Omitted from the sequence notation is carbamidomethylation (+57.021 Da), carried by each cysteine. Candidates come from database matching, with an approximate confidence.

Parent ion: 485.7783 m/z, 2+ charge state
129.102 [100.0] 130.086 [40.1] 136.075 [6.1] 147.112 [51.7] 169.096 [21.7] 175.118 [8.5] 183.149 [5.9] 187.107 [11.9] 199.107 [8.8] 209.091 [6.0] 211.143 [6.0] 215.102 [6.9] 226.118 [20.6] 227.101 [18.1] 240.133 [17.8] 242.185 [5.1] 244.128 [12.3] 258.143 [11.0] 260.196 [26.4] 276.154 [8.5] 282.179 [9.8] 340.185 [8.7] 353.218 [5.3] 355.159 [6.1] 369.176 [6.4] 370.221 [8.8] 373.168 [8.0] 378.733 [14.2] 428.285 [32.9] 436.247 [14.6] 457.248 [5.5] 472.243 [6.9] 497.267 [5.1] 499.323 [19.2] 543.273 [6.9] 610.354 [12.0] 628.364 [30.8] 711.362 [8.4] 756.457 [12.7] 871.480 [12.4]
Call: VDKEAPAIK (99%)
Chemical formula: C43H75N11O14
Monoisotopic mass: 969.5495 Da
Precursor mass error: -7.7 ppm
Explained intensity: 83%
Bond coverage: 7 of 8
Protein match: Protein kinase C binding protein 1 (Zmynd8, Q80Y82)
Organism: Mus musculus
Observed mass: 969.542 Da
Interpreted peaks:
y1-18	129.102
y1-17	130.086
y1	147.112
internal-AP	169.096
a2	187.107
b2	215.102
internal-APA	240.133
y2-18	242.185
internal-DK	244.128
internal-KE	258.143
y2	260.196
internal-PAI	282.179
internal-APAI	353.218
internal-DKE-18	355.159
internal-EAPA	369.176
y7-17^2	370.221
internal-DKE	373.168
y7^2	378.733
y4	428.285
y8^2	436.247
b4	472.243
y5	499.323
b5	543.273
y6-18	610.354
y6	628.364
b7	711.362
y7	756.457
y8	871.480

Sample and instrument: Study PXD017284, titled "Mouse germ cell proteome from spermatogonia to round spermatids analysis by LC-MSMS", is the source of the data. The biological material was derived from Mus musculus. The sample: material: male germ cells; fraction: fraction 1. Proteins were digested with trypsin. These are HCD spectra acquired on Q Exactive HF.